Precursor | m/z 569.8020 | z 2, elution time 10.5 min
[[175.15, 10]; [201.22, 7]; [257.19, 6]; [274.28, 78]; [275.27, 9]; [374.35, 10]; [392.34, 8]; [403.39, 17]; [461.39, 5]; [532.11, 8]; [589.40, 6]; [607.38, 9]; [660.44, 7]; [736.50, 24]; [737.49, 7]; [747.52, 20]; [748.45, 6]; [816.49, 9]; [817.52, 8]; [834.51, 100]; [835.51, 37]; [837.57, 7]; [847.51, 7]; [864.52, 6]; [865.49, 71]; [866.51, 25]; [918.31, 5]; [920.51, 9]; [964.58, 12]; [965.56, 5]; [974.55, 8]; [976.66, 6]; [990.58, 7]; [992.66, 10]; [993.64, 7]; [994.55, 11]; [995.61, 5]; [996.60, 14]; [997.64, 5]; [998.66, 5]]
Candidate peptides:
- [+304.2054]-SSQEEVR [99%]
Molecular formula: C39[13C]7H79N14[15N]O18
Calculated monoisotopic mass: 1137.5933 Da
Mass error: -3.4 ppm
Matched intensity: 55%
Backbone bonds with an ion: 6 of 6
Observed mass: 1137.589 Da
Residues whose order the peaks leave open: none
Fragment matches:
175.15  y1
257.19  y2-NH3
274.28  y2
374.35  y6 2+
392.34  b1
403.39  y3
461.39  b2-H2O
589.40  b3-H2O
607.38  b3
660.44  y5
736.50  b4
737.49  b4 13C
747.52  y6
748.45  y6 13C
837.57  a5
847.51  b5-H2O
865.49  b5
866.51  b5 13C
964.58  b6
965.56  b6 13C

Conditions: Species of origin: Rattus rattus. Sample details: material: INS-1E insulinoma cells; strain: INS-1E. The proteins were cleaved with trypsin. Measured on LTQ Orbitrap Velos (CID). The fragment scans are low resolution (about ±0.5 m/z).